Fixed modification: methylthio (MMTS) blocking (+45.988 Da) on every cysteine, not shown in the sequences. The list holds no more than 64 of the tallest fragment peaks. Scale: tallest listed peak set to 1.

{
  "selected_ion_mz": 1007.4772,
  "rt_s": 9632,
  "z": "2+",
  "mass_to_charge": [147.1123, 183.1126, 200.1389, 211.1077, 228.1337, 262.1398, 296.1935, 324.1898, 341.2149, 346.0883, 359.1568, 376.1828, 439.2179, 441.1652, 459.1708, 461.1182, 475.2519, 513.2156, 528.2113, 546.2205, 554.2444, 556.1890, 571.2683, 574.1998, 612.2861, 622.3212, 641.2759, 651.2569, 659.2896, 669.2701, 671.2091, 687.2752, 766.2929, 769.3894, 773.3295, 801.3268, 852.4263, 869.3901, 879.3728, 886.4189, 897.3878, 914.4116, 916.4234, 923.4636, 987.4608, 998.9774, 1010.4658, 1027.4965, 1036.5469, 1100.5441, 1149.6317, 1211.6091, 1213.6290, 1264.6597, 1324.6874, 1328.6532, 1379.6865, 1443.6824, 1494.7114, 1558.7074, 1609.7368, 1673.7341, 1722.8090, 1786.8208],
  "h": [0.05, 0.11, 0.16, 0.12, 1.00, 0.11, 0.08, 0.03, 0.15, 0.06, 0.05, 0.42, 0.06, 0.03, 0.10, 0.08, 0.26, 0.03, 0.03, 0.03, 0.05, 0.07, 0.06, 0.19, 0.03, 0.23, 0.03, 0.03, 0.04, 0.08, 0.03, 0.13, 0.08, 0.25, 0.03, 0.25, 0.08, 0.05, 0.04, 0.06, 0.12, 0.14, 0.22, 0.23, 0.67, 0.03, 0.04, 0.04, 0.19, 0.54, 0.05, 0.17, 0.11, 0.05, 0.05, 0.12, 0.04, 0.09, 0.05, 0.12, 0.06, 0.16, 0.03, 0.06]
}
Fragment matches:
- 147.1123: y1
- 262.1398: y2
- 376.1828: y3
- 475.2519: y4
- 622.3212: y5
- 769.3894: y6
- 916.4234: y7
- 987.4608: y8
- 1100.5441: y9
- 1213.6290: y10
- 1328.6532: y11
- 1443.6824: y12
- 1558.7074: y13
- 1673.7341: y14
- 1786.8208: y15
- 228.1337: b2
- 341.2149: b3
- 571.2683: b5
- 801.3268: b7
- 914.4116: b8
- 1027.4965: b9
- 359.1568: y3-NH3
- 852.4263: y7-CH4SO
- 923.4636: y8-CH4SO
- 1036.5469: y9-CH4SO
- 1149.6317: y10-CH4SO
- 1264.6597: y11-CH4SO
- 1379.6865: y12-CH4SO
- 1494.7114: y13-CH4SO
- 1609.7368: y14-CH4SO
- 211.1077: b2-NH3
- 324.1898: b3-NH3
- 439.2179: b4-NH3
- 554.2444: b5-NH3
- 669.2701: b6-NH3
- 897.3878: b8-NH3
- 1010.4658: b9-NH3
- 200.1389: a2
- 773.3295: a7
- 886.4189: a8
- 346.0883: internal-DDD
- 459.1708: internal-LDDD
- 461.1182: internal-DDDD
- 513.2156: internal-AM[+15.9949]FF
Candidates:
1. LNLDDDDIIAM[+15.9949]FFVNDK - confident, 99%
Monoisotopic mass: 2012.9401 Da
Explained intensity: 84%
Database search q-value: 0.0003
Organism: Heligmosomoides polygyrus

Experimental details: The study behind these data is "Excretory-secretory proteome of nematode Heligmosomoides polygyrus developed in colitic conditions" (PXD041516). organism=Heligmosomoides polygyrus bakeri. Experimental condition: material: excretory-secretory products; time: L4 stage (6 days post infection). Digestion of the proteins employed trypsin. The experiment used LTQ Orbitrap Elite as its mass spectrometer.